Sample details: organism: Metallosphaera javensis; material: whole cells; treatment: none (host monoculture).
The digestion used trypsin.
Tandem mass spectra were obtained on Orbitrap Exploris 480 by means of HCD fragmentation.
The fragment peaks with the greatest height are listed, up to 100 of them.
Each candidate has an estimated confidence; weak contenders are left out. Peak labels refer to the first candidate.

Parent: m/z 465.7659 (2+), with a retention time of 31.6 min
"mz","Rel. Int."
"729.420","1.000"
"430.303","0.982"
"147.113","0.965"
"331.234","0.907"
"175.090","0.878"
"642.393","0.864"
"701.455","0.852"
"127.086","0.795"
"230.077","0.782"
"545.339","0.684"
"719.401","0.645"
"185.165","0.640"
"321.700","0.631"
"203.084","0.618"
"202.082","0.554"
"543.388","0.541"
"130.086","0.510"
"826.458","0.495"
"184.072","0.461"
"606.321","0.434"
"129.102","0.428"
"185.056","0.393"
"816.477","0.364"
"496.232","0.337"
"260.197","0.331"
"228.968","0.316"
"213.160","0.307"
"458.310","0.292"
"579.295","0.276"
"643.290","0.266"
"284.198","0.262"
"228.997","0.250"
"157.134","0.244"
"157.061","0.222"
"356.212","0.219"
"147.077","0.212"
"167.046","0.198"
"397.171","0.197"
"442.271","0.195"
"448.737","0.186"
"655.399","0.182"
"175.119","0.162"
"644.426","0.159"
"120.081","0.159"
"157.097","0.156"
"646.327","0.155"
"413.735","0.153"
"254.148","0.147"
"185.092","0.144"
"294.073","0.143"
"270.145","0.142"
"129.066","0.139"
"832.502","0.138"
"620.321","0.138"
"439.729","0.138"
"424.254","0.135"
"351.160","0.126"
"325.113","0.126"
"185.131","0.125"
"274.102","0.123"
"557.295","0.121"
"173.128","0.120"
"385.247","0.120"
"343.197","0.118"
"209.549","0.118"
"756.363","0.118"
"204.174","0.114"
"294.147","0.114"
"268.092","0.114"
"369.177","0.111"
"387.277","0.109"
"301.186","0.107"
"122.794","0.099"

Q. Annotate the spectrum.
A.
m/z 147.113: y1 +K
m/z 260.197: y2 +I
m/z 331.234: y3 +A
m/z 430.303: y4 +V
m/z 543.388: y5 +L
m/z 701.455: y7 +GT
m/z 816.477: y8 +D
m/z 230.077: b2 +ND
m/z 129.102: y1-H2O
m/z 130.086: y1-NH3
m/z 202.082: a2
m/z 274.102: internal DGT
m/z 284.198: internal LVA
m/z 385.247: internal TLVA

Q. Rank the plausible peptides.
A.
1. NDGTLVAIK (confident, 99%)